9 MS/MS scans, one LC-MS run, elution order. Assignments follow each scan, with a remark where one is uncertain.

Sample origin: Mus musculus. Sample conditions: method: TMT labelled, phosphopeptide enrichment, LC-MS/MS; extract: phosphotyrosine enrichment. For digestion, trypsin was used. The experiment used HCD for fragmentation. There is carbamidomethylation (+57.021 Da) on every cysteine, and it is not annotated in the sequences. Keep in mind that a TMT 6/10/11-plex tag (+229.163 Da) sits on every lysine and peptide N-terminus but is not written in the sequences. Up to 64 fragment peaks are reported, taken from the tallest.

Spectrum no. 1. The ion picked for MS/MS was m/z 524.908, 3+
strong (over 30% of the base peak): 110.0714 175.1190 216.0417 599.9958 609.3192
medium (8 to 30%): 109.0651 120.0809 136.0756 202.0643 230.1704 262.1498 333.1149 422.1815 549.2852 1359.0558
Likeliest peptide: no peptide assigned

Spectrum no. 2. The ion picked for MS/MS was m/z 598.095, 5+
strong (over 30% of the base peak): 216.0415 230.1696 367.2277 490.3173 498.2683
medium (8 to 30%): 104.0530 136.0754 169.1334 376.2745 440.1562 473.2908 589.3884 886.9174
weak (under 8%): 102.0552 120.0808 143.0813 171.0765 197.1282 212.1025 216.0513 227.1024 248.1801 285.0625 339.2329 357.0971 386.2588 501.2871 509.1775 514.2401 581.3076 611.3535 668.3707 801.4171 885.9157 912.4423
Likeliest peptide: HMLGEDDYTRPPEPVY[Phospho]STVNK
Match probability: 60%
Also possible: HMLGEDDYTRPPEPVYS[Phospho]TVNK, probability 20%; HMLGEDDYTRPPEPVYST[Phospho]VNK, probability 10%
Protein match: Disks large homolog 2 (Dlg2, Q91XM9) | Organism: Mus musculus
Peaks accounted for, taking the likeliest candidate: imm E 102.06 | imm M 104.05 | imm Y 136.08 | int(PV-CO) 169.13 | int(PV) 197.13 | imm Y(ph) 216.04 | int(PE) 227.10 | whole tag 230.17 | a(1)+ 339.23 | b(1)+ 367.23 | y(1)+ 376.27 | int(PVY[Phospho]) 440.16 | y(2)-NH3+ 473.29 | y(2)+ 490.32 | b(2)+ 498.27 | b(7)++ 514.24 | y(3)+ 589.39 | b(3)+ 611.35 | b(4)+ 668.37 | b(13)++ 885.92 | b(6)+ 912.44

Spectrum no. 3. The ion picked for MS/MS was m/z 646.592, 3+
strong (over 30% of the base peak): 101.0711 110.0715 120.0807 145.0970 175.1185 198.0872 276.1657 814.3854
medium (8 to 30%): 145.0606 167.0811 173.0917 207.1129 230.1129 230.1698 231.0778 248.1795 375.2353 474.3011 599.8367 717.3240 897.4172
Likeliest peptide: unknown

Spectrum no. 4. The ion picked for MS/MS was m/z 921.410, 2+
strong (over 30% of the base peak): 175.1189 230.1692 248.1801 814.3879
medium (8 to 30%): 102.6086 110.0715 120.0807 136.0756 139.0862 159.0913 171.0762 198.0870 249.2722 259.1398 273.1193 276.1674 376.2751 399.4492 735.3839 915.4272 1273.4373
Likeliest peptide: no reliable match

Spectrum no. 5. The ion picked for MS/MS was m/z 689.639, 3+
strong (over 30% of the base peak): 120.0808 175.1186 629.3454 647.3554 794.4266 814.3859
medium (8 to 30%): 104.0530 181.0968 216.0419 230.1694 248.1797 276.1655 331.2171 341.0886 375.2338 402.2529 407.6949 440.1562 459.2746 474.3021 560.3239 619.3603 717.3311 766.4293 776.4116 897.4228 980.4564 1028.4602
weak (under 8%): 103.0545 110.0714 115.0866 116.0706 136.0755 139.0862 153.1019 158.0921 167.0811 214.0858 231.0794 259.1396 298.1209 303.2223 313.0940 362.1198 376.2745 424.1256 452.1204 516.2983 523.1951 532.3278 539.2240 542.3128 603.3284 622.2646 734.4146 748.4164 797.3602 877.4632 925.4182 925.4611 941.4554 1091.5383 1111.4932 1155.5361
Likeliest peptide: TAGTSFM[Oxidation]MT[Phospho]PY[Phospho]VVTR
Match probability: 95%
Modifications: oxidation on M7, phosphorylation on T9 and phosphorylation on Y11 | Bond coverage: 13 of 14 | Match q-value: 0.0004 | Order taken from the database: M8-T9
Peaks accounted for: imm M 104.05 | imm F 120.08 | imm Y 136.08 | y(1)-NH3+ 158.09 | y(1)+ 175.12 | imm Y(ph) 216.04 | whole tag 230.17 | y(2)-NH3+ 259.14 | y(2)+ 276.17 | a(1)+ 303.22 | int(PY[Phospho]-CO) 313.09 | b(1)+ 331.22 | int(PY[Phospho]) 341.09 | y(3)+ 375.23 | b(2)+ 402.25 | y(6)++ 407.69 | int(PY[Phospho]V) 440.16 | b(3)+ 459.27 | y(4)+ 474.30 | a(4)+ 532.33 | int(PY[Phospho]VV) 539.22 | b(4)-H2O+ 542.31 | b(4)+ 560.32 | a(5)+ 619.36 | b(5)-H2O+ 629.35 | b(5)+ 647.36 | y(5)+ 717.33 | a(6)+ 766.43 | b(6)-H2O+ 776.41 | b(6)+ 794.43 | y(6)-NH3+ 797.36 | y(6)+ 814.39 | b(7)-CH4SO+ 877.46 | y(7)-H3PO4+ 897.42 | b(7)+ 941.46 | y(8)-H3PO4+ 1028.46 | b(9)-H3PO4+ 1155.54

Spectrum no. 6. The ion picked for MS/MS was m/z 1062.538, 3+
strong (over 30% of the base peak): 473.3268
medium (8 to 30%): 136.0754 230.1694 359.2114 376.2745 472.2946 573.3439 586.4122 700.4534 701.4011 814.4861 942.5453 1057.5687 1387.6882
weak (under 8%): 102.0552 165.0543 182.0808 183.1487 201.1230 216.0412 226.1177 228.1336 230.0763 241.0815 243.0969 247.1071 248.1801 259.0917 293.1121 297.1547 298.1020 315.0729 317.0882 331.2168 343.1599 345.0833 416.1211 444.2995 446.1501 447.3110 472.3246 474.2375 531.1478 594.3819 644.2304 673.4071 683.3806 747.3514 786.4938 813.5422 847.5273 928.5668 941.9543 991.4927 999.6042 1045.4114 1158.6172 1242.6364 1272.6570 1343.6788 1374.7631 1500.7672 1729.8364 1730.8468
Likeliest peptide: EITQIQDTNDINDITY[Phospho]ADLNLPK
Match probability: 98%
Modifications: phosphorylation on Y16 | Bond coverage: 21 of 22 | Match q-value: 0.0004 | Order taken from the database: N12-D13
Peaks accounted for: imm E 102.06 | imm Y 136.08 | imm Y(ph) 216.04 | int(IN) 228.13 | int(ND) 230.08 | whole tag 230.17 | int(Y[Phospho]A) 315.07 | int(TY[Phospho]-CO) 317.09 | a(1)+ 331.22 | int(NDI) 343.16 | int(TY[Phospho]) 345.08 | b(1)+ 359.21 | y(1)+ 376.27 | int(TY[Phospho]A) 416.12 | a(2)+ 444.30 | int(DTND) 446.15 | b(2)+ 472.29 | y(2)+ 473.33 | int(TY[Phospho]AD) 531.15 | b(3)+ 573.34 | y(3)+ 586.41 | a(4)+ 673.41 | y(4)+ 700.45 | b(4)+ 701.40 | a(5)+ 786.49 | y(5)+ 813.54 | b(5)+ 814.49 | y(6)+ 928.57 | b(6)+ 942.55 | y(7)+ 999.60 | b(7)+ 1057.57 | b(8)+ 1158.62 | y(8)+ 1242.64 | b(9)+ 1272.66 | y(9)+ 1343.68 | b(10)+ 1387.69 | b(11)+ 1500.77 | b(13)+ 1729.84 | b(13)+ M+1 1730.85

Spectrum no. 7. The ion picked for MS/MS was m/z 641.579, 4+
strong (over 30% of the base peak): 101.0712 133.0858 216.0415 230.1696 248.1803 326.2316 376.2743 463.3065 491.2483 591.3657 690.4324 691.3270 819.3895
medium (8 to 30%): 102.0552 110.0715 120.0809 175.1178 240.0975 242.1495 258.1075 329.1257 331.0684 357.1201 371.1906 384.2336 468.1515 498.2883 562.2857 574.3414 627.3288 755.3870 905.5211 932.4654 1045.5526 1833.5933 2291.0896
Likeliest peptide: NM[Oxidation]AEQIIQEIY[Phospho]SQVQSK
Match probability: 95%
Modifications: oxidation on M2 and phosphorylation on Y11 | Bond coverage: 11 of 16 | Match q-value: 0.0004 | Protein match: Transketolase (Tkt, P40142) | Organism: Mus musculus | Order taken from the database: N1-M2, Q8-Y11, S12-Q13
Peaks accounted for: imm Q 101.07 | imm E 102.06 | imm Y(ph) 216.04 | whole tag 230.17 | int(EQ-H2O) 240.10 | int(QI) 242.15 | int(EQ) 258.11 | int(IY[Phospho]-CO) 329.13 | int(Y[Phospho]S) 331.07 | int(IY[Phospho]) 357.12 | int(EQI) 371.19 | y(1)+ 376.27 | y(2)+ 463.31 | b(2)+ 491.25 | b(3)-CH4SO+ 498.29 | b(3)+ 562.29 | y(3)-NH3+ 574.34 | y(3)+ 591.37 | b(4)-CH4SO+ 627.33 | y(4)+ 690.43 | b(4)+ 691.33 | b(5)-CH4SO+ 755.39 | b(5)+ 819.39 | y(6)+ 905.52 | b(6)+ 932.47 | b(7)+ 1045.55

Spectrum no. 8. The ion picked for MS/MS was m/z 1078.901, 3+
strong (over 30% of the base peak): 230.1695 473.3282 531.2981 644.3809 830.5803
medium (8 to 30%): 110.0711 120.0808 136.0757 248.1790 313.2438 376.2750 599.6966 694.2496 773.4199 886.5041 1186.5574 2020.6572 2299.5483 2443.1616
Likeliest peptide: ETAIELGY[Phospho]LTAEQFDEWVKPK
Match probability: 90%
Modifications: phosphorylation on Y8 | Bond coverage: 8 of 20 | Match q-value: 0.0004 | Order taken from the database: E1-A3, G7-Y8, L9-V18
Peaks accounted for: imm F 120.08 | imm Y 136.08 | whole tag 230.17 | y(1)+ 376.28 | y(2)+ 473.33 | b(3)+ 531.30 | b(4)+ 644.38 | b(5)+ 773.42 | y(3)+ 830.58 | b(6)+ 886.50 | b(8)+ 1186.56

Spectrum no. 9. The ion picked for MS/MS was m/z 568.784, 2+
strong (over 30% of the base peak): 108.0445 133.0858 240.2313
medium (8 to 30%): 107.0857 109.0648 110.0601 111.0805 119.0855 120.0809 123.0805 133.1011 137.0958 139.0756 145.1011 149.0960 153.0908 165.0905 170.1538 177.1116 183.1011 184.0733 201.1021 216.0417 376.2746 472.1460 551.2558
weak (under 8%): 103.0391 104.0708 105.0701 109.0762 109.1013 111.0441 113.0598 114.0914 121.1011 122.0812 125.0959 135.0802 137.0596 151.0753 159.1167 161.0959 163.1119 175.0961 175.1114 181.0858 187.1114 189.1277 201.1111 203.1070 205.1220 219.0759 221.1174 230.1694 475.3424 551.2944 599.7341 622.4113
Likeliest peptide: unknown